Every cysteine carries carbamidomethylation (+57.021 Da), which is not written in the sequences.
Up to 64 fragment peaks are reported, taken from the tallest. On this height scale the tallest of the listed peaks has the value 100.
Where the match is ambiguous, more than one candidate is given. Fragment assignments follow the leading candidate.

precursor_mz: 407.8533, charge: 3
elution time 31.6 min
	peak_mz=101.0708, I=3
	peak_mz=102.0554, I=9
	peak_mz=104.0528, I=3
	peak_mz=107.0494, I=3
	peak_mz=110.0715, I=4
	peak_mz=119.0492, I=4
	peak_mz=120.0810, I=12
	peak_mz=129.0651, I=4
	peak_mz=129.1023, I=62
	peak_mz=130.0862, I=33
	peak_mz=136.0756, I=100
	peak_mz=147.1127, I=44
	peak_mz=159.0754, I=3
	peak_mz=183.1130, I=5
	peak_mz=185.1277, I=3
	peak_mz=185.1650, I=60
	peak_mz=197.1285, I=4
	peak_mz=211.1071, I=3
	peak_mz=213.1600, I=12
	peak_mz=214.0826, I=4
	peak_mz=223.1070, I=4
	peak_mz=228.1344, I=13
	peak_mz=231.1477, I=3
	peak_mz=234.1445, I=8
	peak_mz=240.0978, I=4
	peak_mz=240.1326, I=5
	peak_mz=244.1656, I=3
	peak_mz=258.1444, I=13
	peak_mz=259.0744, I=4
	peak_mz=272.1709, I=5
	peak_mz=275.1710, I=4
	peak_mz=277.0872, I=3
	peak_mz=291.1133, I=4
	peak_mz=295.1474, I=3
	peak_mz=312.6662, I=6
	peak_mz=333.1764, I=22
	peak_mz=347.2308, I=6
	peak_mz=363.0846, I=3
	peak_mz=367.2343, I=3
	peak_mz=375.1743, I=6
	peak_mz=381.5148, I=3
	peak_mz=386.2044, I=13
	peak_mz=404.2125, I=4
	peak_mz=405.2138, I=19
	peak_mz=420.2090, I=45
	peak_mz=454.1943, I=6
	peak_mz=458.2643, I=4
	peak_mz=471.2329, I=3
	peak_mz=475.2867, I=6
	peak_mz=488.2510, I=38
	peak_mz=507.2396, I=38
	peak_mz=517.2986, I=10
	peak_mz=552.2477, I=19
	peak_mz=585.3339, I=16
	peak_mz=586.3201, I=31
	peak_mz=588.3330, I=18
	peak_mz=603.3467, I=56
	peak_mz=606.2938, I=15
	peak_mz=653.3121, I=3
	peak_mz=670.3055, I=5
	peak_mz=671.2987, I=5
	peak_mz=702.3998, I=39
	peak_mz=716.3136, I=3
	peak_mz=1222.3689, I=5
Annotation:
ion	m/z
y1	147.1127
y3	333.1764
y4	420.2090
y5	507.2396
y6	670.3055
b3	405.2138
b4	552.2477
y1-18	129.1023
y1-17	130.0862
y2-18	258.1444
b4-64	488.2510
E immonium	102.0554
M immonium	104.0528
F immonium	120.0810
Y immonium	136.0756
Matches:
#1 KFEM[+15.9949]YSSGEK: 99%
PTMs: oxidation on M4 | Formula: C53H80N12O19S | Monoisotopic mass: 1220.5383 Da | Precursor error: -0.2 ppm | Matched intensity: 51% | Bonds covered: 6 of 9 | Source protein: Male fertility factor kl3 (kl-3, A8Y5B7) | Position in protein: 1353-1362 | Protein's organism: Drosophila melanogaster | Neutral mass: 1220.538 Da | Order not fixed by the main ion series: K1-E3, G8-E9

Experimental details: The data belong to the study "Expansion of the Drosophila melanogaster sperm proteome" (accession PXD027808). This one is from Drosophila melanogaster. Experimental condition: strain: w1118; material: sperm from seminal vesicles; time: 7 days old; medium: cornmeal medium. Proteolysis was carried out with trypsin. The mass spectrometer was Q Exactive.